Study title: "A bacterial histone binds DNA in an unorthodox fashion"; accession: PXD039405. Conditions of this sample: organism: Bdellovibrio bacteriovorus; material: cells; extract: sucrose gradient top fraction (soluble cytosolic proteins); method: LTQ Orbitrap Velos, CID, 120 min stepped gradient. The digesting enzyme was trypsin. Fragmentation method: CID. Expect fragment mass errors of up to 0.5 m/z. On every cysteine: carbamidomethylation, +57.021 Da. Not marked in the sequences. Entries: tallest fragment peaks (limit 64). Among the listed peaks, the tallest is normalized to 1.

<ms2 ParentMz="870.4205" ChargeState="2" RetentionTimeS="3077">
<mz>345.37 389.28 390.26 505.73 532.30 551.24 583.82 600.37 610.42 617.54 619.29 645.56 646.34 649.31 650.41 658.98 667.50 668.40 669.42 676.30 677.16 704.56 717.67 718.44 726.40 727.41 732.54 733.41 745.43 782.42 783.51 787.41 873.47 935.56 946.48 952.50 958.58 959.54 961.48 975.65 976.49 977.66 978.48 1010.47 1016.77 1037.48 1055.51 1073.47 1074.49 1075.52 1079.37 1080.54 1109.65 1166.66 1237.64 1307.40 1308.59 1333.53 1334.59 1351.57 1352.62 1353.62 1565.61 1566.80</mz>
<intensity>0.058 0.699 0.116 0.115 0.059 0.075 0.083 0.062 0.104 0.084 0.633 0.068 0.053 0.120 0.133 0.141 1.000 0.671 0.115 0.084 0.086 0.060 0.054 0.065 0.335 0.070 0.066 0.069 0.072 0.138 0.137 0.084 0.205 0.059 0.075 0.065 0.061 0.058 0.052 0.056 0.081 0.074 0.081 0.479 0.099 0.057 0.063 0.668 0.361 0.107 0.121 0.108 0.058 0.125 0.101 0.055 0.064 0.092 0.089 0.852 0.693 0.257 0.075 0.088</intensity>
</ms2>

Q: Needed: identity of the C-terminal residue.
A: Arginine, i.e. R.

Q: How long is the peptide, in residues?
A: 14 residues in total.

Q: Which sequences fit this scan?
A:
#1 IYETHTGRDYDTLR 99%

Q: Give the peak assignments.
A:
| m/z | ion |
|---|---|
| 667.50 | y5 |
| 1351.57 | b11 |
| 389.28 | y3 |
| 1352.62 | b11 isotope |
| 1073.47 | b9 |
| 1074.49 | b9 isotope |
| 658.98 | y11-H2O++ |
| 782.42 | y6 |
| 650.41 | y5-NH3 |
| 649.31 | y5-H2O |
| 390.26 | y3 isotope |
| 1333.53 | b11-H2O |
| 1566.80 | b13 isotope |
| 676.30 | b11++ |
| 617.54 | y10++ |
| 978.48 | y8-NH3 |
| 1565.61 | b13 |
| 745.43 | b6 |
| 732.54 | y12++ |
| 1055.51 | b9-H2O |
| 958.58 | b8 |

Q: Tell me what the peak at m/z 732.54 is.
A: m/z 732.54 is due to y12++, that is, the last 12 residues (ETHTGRDYDTLR), charge 2+.

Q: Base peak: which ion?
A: m/z 667.50 is y5: the last 5 residues (YDTLR), charge 1+.